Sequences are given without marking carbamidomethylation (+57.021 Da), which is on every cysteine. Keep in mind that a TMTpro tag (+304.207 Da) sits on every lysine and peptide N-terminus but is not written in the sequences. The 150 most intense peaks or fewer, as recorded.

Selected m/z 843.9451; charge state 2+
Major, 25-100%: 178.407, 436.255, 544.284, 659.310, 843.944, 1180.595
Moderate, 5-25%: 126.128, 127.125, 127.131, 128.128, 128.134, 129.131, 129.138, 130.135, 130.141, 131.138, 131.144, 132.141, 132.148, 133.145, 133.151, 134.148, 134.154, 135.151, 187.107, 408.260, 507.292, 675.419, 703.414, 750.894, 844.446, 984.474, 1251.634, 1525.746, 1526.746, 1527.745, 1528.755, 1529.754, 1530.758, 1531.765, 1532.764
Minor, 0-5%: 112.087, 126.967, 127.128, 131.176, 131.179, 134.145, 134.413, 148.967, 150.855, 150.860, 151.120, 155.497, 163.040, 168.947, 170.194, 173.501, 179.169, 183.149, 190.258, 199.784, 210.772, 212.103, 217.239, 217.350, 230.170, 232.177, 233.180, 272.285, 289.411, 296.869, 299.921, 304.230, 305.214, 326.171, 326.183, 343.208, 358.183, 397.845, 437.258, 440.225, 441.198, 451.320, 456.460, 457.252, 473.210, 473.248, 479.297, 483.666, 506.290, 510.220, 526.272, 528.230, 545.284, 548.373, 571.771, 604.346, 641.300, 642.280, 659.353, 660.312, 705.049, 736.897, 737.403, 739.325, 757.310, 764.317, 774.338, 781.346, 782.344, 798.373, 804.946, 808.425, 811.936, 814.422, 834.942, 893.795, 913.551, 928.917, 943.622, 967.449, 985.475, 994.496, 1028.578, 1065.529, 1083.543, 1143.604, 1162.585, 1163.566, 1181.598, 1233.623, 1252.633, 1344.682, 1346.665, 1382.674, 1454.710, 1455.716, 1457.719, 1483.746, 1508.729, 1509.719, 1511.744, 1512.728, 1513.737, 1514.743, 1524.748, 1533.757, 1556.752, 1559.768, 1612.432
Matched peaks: 112.087 is immonium R-NH3; 126.128 is reporter; 127.125 is reporter; 127.128 is reporter; 127.131 is reporter; 128.128 is reporter; 128.134 is reporter; 129.131 is reporter; 129.138 is reporter; 130.135 is reporter; 130.141 is reporter; 131.138 is reporter; 131.144 is reporter; 132.141 is reporter; 132.148 is reporter; 133.145 is reporter; 133.151 is reporter; 134.145 is reporter; 134.148 is reporter; 134.154 is reporter; 135.151 is reporter; 187.107 is y2; 305.214 is whole tag; 326.171 is PLD internal; 326.183 is y3-NH3; 343.208 is y3; 358.183 is SNR internal; 408.260 is a1; 436.255 is b1; 437.258 is b1 isotope; 440.225 is y4-NH3; 441.198 is PLDD internal; 457.252 is y4; 473.210 is DSNR internal; 479.297 is a2; 507.292 is b2; 526.272 is y5-H2O; 528.230 is PLDDS internal; 544.284 is y5; 545.284 is y5 isotope; 604.346 is b3; 641.300 is y6-H2O; 642.280 is y6-NH3; 659.310 is y6; 660.312 is y6 isotope; 675.419 is a4; 703.414 is b4; 750.894 is b11++; 757.310 is y7-NH3; 774.338 is y7; 834.942 is precursor-H2O++; 843.944 is precursor++; 844.446 is precursor++ isotope; 913.551 is b6; 967.449 is y9-NH3; 984.474 is y9; 985.475 is y9 isotope; 1028.578 is b7; 1065.529 is y10-H2O; 1083.543 is y10; 1143.604 is b8; 1162.585 is y11-H2O; 1163.566 is y11-NH3; 1180.595 is y11; 1181.598 is y11 isotope; 1233.623 is y12-H2O; 1251.634 is y12; 1252.633 is y12 isotope; 1344.682 is b10; 1483.746 is b11-NH3
Call: MAPVPLDDSNRPA (confidence 0.99)
Mods: only the fixed ones | Formula: C66[13C]7H120N18[15N]2O23S | Intensity explained: 68% | Protein match: Bcl-2-associated transcription factor 1 (BCLAF1, Q9NYF8) | Residues: 551-563 | Taxon: Homo sapiens | Cleavage: one end was not made by the enzyme | Order not fixed by the main ion series: P5-L6, P12-A13

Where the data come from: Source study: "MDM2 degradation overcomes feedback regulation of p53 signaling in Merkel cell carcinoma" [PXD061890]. The sample was taken from Homo sapiens. The protein sample was treated with trypsin for digestion. Acquisition: HCD on Orbitrap Fusion Lumos.